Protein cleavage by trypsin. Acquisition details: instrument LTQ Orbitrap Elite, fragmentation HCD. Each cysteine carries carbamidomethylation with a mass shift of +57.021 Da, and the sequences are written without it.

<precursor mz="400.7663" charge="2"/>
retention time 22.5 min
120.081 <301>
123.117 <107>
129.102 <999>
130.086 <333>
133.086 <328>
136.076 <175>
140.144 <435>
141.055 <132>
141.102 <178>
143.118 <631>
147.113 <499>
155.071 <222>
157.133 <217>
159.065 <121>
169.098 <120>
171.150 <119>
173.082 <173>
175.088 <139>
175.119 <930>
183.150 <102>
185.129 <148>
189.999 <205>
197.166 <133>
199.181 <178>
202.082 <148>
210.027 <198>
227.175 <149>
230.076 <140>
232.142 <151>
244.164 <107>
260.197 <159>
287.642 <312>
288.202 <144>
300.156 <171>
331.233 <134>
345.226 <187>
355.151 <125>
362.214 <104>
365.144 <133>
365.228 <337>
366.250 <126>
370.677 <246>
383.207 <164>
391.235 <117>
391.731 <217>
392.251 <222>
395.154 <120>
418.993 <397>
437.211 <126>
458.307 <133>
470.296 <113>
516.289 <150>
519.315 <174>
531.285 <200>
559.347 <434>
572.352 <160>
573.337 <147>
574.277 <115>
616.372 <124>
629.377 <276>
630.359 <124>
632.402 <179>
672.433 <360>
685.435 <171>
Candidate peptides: {"KIIDALK": "low", "KLIDALK": "low"}
Neutral mass: 799.518 Da
Fragment matches, taking the likeliest candidate:
120.081 <301> (?)
123.117 <107> (?)
129.102 <999> (y1-H2O+)
130.086 <333> (y1-NH3+)
133.086 <328> (?)
136.076 <175> (?)
140.144 <435> (?)
141.055 <132> (?)
141.102 <178> (?)
143.118 <631> (?)
147.113 <499> (y1+)
155.071 <222> (?)
157.133 <217> (?)
159.065 <121> (?)
169.098 <120> (?)
171.150 <119> (?)
173.082 <173> (?)
175.088 <139> (?)
175.119 <930> (?)
183.150 <102> (?)
185.129 <148> (?)
189.999 <205> (?)
197.166 <133> (?)
199.181 <178> (?)
202.082 <148> (?)
210.027 <198> (?)
227.175 <149> (?)
230.076 <140> (?)
232.142 <151> (?)
244.164 <107> (?)
260.197 <159> (y2+)
287.642 <312> (?)
288.202 <144> (?)
300.156 <171> (?)
331.233 <134> (y3+)
345.226 <187> (?)
355.151 <125> (?)
362.214 <104> (?)
365.144 <133> (?)
365.228 <337> (?)
366.250 <126> (?)
370.677 <246> (?)
383.207 <164> (?)
391.235 <117> (?)
391.731 <217> (?)
392.251 <222> (prec-NH3++)
395.154 <120> (?)
418.993 <397> (?)
437.211 <126> (?)
458.307 <133> (?)
470.296 <113> (b4+)
516.289 <150> (?)
519.315 <174> (?)
531.285 <200> (?)
559.347 <434> (y5+)
572.352 <160> (?)
573.337 <147> (?)
574.277 <115> (?)
616.372 <124> (?)
629.377 <276> (?)
630.359 <124> (?)
632.402 <179> (?)
672.433 <360> (y6+)
685.435 <171> (?)